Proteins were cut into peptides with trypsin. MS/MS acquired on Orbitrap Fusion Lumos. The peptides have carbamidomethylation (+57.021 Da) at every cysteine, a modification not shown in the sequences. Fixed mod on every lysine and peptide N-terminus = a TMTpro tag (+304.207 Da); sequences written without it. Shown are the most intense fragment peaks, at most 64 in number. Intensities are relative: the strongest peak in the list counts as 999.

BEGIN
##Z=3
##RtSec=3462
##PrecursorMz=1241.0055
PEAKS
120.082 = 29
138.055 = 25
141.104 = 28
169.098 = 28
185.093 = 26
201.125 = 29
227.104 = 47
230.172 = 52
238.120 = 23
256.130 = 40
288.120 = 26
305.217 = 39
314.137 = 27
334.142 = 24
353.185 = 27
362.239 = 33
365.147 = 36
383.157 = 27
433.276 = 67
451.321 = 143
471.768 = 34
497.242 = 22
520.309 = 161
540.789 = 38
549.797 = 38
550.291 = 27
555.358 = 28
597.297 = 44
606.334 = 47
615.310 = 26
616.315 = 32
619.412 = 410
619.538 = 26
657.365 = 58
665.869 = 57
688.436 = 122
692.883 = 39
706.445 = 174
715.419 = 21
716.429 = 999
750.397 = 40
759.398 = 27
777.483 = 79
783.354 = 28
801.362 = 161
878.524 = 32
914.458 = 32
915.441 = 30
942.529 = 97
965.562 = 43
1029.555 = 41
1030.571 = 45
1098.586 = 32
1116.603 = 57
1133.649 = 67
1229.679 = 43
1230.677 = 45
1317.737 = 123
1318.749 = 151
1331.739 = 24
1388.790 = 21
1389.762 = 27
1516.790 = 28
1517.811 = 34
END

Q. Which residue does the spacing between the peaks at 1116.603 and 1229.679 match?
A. The gap is 113.076, which matches leucine or isoleucine (L/I), residue mass 113.084.

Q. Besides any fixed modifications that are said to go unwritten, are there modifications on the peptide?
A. No.

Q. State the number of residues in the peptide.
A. The peptide is 33 residues long.

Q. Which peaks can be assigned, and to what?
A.
451.321 → y1+
619.412 → y3+
706.445 → y4+
777.483 → y5+
878.524 → y6+
965.562 → y7+
1133.649 → y9+
1317.737 → y11+
1388.790 → y12+
362.239 → b1+
433.276 → b2+
520.309 → b3+
716.429 → b5+
942.529 → b7+
1029.555 → b8+
1116.603 → b9+
1229.679 → b10+
1516.790 → b13+
688.436 → y4-H2O+
1098.586 → b9-H2O+
141.104 → int AP-CO
169.098 → int AP
185.093 → int SP
201.125 → int SL
227.104 → int PE
238.120 → int ASP-H2O
256.130 → int ASP
288.120 → int TAD
314.137 → int PES
334.142 → int DAF
353.185 → int APSP
120.082 → imm F
305.217 → tag ion
1230.677 → b10+ M+1
1318.749 → y11+ M+1

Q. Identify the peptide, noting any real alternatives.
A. GASPVPESSLTADLLSVDAFAAPSPASTASPAK [near certain]

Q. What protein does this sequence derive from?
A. Clathrin coat assembly protein AP180 (Snap91, Q61548), residues 598 to 630.

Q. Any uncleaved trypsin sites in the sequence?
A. None present.

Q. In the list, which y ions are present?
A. y1, y3, y4, y5, y6, y7, y9, y11 and y12.